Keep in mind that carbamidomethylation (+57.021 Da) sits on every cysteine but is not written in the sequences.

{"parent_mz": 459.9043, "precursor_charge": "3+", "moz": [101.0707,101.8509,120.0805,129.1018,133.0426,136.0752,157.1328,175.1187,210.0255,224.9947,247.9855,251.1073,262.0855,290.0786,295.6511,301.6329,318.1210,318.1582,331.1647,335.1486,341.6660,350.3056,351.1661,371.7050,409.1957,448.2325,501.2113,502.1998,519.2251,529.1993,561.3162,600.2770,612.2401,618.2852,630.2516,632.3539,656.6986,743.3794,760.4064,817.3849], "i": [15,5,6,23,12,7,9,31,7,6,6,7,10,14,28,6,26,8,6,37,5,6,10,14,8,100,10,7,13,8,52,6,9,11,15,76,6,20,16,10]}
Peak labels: y1 +R at 175.1187, y2 +C at 335.1486, y3 +L at 448.2325, y4 +L at 561.3162, y5 +A at 632.3539, y6 +Q at 760.4064, b2 +CE at 290.0786, b4 +KT at 519.2251, b5 +V at 618.2852, b7 +QA at 817.3849, b7(2+) at 409.1957, y2-NH3 at 318.1210, y6-NH3 at 743.3794, b4-H2O at 501.2113, b4-NH3 at 502.1998, b4-H2O(2+) at 251.1073, b5-H2O at 600.2770, a1 at 133.0426, a2 at 262.0855, immonium Q at 101.0707
Peptide matches: {"CEKTVQALLCR": "99%"}
Modifications: only the fixed ones
Chemical formula: C56H100N18O18S2
Calculated mass: 1376.6904 Da
Precursor error: +0.5 ppm
Share of listed intensity explained: 72%
Backbone bonds with an ion: 8 of 10
Precursor neutral mass: 1376.691 Da

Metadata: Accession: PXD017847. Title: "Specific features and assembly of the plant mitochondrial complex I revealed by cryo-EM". Sample origin: Brassica oleracea var. botrytis. Source instrument: Q Exactive.